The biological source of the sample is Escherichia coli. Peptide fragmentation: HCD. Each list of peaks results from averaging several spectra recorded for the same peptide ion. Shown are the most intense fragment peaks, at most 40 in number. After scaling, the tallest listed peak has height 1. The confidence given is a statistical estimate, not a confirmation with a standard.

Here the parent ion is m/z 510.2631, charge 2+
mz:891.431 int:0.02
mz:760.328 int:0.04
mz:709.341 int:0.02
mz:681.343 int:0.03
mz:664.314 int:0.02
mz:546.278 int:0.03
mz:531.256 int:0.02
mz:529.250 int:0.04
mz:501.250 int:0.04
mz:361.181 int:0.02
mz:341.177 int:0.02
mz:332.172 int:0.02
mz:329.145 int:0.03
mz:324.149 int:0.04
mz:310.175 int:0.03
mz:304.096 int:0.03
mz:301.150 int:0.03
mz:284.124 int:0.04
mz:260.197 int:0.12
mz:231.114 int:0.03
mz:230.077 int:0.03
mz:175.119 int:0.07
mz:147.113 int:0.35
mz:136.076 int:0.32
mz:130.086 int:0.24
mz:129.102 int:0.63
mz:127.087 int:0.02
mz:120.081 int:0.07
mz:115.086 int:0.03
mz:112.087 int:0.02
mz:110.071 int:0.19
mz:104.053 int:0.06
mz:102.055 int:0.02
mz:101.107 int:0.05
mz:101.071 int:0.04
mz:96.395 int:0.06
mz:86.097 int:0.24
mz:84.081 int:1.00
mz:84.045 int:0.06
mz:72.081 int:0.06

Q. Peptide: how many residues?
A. A total of 9 residues.

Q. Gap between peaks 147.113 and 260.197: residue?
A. The observed gap, 113.084, agrees with the residue mass of leucine or isoleucine (L/I), 113.084.

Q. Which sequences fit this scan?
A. KGDMVNDIK
Confidence: almost certain

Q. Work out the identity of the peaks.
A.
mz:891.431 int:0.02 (y(8))
mz:760.328 int:0.04 (b(7))
mz:709.341 int:0.02 (n/a)
mz:681.343 int:0.03 (n/a)
mz:664.314 int:0.02 (n/a)
mz:546.278 int:0.03 (n/a)
mz:531.256 int:0.02 (b(5))
mz:529.250 int:0.04 (n/a)
mz:501.250 int:0.04 (n/a)
mz:361.181 int:0.02 (n/a)
mz:341.177 int:0.02 (n/a)
mz:332.172 int:0.02 (n/a)
mz:329.145 int:0.03 (internal-VND)
mz:324.149 int:0.04 (n/a)
mz:310.175 int:0.03 (n/a)
mz:304.096 int:0.03 (internal-GDM)
mz:301.150 int:0.03 (b(3))
mz:284.124 int:0.04 (b(3)-NH3)
mz:260.197 int:0.12 (y(2))
mz:231.114 int:0.03 (n/a)
mz:230.077 int:0.03 (n/a)
mz:175.119 int:0.07 (n/a)
mz:147.113 int:0.35 (y(1))
mz:136.076 int:0.32 (n/a)
mz:130.086 int:0.24 (y(1)-NH3)
mz:129.102 int:0.63 (y(1)-H2O)
mz:127.087 int:0.02 (n/a)
mz:120.081 int:0.07 (n/a)
mz:115.086 int:0.03 (n/a)
mz:112.087 int:0.02 (n/a)
mz:110.071 int:0.19 (n/a)
mz:104.053 int:0.06 (imm(M))
mz:102.055 int:0.02 (n/a)
mz:101.107 int:0.05 (a(1))
mz:101.071 int:0.04 (n/a)
mz:96.395 int:0.06 (n/a)
mz:86.097 int:0.24 (imm(L/I))
mz:84.081 int:1.00 (imm(K-NH3))
mz:84.045 int:0.06 (n/a)
mz:72.081 int:0.06 (imm(V))

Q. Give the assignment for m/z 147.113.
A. Ion: y(1). m/z: 147.113. Corresponds to the last residue (K), charge 1+.

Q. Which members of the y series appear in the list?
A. y1, y2 and y8.

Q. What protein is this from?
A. Cytochrome c-type protein TorC (torC, P33226), residues 307 to 315.